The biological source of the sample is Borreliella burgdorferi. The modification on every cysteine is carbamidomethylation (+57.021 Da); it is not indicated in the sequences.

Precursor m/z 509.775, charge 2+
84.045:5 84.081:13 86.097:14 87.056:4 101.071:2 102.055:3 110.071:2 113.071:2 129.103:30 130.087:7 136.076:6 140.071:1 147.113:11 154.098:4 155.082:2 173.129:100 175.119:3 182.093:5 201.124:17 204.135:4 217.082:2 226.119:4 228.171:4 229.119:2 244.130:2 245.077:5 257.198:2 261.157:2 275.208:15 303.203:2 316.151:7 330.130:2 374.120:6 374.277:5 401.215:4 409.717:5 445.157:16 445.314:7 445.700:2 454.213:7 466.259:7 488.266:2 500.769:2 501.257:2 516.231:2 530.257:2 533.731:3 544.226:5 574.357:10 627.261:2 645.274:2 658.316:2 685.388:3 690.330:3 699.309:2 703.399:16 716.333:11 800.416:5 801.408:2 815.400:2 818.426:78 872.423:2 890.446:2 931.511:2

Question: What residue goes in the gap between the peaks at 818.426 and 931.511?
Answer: The separation is 113.085, consistent with leucine or isoleucine (L/I) at residue mass 113.084.

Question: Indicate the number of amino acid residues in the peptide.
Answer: The peptide has 9 residues.

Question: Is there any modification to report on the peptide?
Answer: Yes, deamidation on N3.

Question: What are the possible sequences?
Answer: SLN(+0.98)LEISNK (confidence 95%)

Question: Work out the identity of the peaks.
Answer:
a(2)	173.129
y(7)	818.426
y(1)-H2O	129.103
b(2)	201.124
y(6)	703.399
immonium L/I	86.097
immonium K-NH3	84.081
y(1)	147.113
y(1)-NH3	130.087
y(8)^2	466.259
b(3)	316.151
immonium E-H2O	84.045
y(7)^2	409.717
y(7)-H2O	800.416
immonium N	87.056
y(6)-H2O	685.388
immonium E	102.055
y(8)	931.511
y(7)-NH3	801.408
int LN(+0.98)	229.119
y(2)	261.157
precursor-NH3^2	501.257
precursor-H2O^2	500.769
y(2)-NH3	244.130

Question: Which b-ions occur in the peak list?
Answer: b2 and b3.